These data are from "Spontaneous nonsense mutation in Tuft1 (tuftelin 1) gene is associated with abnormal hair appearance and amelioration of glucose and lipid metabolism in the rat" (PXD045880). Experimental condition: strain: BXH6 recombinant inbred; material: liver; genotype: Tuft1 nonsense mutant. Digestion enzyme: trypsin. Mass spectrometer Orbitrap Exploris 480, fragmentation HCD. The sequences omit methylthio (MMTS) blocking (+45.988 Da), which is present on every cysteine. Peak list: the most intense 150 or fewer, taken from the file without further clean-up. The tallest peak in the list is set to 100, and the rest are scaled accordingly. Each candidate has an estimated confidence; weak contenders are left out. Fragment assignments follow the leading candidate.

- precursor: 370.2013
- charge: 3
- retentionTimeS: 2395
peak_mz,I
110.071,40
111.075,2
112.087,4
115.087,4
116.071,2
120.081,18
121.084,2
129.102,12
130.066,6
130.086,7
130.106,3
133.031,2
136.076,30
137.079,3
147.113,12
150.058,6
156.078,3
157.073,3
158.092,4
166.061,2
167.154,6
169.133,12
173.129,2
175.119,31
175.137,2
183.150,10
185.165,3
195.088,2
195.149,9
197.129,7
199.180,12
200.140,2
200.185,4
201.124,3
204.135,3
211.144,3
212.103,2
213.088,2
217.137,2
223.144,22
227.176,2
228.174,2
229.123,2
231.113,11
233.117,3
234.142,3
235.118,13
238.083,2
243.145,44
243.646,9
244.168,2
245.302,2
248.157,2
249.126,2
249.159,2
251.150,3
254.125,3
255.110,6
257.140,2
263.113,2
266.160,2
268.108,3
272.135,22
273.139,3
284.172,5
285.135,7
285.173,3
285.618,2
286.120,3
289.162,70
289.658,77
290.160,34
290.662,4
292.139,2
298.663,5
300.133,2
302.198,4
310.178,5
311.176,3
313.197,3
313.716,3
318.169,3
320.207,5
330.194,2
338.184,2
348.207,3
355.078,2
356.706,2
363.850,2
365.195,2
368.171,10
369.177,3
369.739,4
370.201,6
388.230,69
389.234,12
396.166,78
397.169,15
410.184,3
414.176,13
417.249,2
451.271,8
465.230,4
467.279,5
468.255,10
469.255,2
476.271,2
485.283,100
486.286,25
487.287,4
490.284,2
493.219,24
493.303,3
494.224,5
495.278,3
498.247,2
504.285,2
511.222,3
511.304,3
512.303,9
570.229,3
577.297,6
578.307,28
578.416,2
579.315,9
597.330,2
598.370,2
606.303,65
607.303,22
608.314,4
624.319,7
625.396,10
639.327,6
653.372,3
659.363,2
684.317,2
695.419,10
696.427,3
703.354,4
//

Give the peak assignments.
175.119 y1, 289.162 y2, 388.230 y3, 485.283 y4, 243.145 y4 2+, 598.370 y5, 695.419 y6, 414.176 b3, 624.319 b5, 158.092 y1-NH3, 272.135 y2-NH3, 468.255 y4-NH3, 396.166 b3-H2O, 493.219 b4-H2O, 606.303 b5-H2O, 703.354 b6-H2O, 249.126 a2, 370.201 prec 3+, 169.133 int PV-CO, 183.150 int PL-CO, 197.129 int PV, 211.144 int PL, 235.118 int HP, 257.140 int FH-CO, 285.135 int FH, 110.071 immonium H, 112.087 immonium R-NH3, 120.081 immonium F, 111.075 immonium H isotope, 121.084 immonium F isotope, 243.646 y4 2+ isotope, 273.139 y2-NH3 isotope, 389.234 y3 isotope, 397.169 b3-H2O isotope, 469.255 y4-NH3 isotope, 486.286 y4 isotope, 487.287 y4 2nd isotope, 494.224 b4-H2O isotope, 607.303 b5-H2O isotope, 696.427 y6 isotope

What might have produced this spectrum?
EFHPLPVNR (0.99)

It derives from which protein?
FGGY carbohydrate kinase domain-containing protein (Fggy, F1LSP9), residues 126 to 134.

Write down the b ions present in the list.
b3 and b5.

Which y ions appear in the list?
y1, y2, y3, y4, y5 and y6.

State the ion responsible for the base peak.
The peak at m/z 485.283 comes from y4, that is, the last 4 residues (PVNR), charge 1+.